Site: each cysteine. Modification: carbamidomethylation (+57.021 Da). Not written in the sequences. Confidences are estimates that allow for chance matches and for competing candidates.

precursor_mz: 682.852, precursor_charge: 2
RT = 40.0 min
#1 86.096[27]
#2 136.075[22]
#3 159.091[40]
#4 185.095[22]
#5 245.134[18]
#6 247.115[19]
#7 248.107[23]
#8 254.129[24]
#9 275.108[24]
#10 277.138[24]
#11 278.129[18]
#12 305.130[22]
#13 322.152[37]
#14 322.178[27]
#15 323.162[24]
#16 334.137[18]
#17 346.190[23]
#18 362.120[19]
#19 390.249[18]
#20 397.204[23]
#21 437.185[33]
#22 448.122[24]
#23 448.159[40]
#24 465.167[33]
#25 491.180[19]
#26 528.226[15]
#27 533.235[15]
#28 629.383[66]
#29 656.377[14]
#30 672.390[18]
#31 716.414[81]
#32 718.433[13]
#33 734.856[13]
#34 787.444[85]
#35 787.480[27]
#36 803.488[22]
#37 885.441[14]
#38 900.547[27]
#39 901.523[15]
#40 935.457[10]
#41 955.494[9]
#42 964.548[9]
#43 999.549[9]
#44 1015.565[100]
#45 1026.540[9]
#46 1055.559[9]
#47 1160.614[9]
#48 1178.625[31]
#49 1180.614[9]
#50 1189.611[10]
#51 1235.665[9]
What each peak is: 629.383 = y5 | 716.414 = y6 +S | 787.444 = y7 +A | 900.547 = y8 +L | 1015.565 = y9 +D | 1178.625 = y10 +Y | 1160.614 = y10-H2O | 322.152 = a2 | 437.185 = a3 | 185.095 = int(SP) | 86.096 = Imm-L/I | 136.075 = Imm-Y | 159.091 = Imm-W
Assignment: WYDLASPIFRP
Match probability: 99%
Modifications: none
Theoretical neutral mass: 1363.6925 Da
Intensity explained: 46%
Observed mass: 1363.689 Da
Residues the ladder does not order: P7-P11

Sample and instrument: Source organism: Schistosoma haematobium. Conditions of this sample: run type: fraction series; strain: Egyptian strain; extract: OFFGEL fraction, trypsin digest; fraction: 9. Proteolytic enzyme: trypsin. For these measurements the instrument was TripleTOF 5600.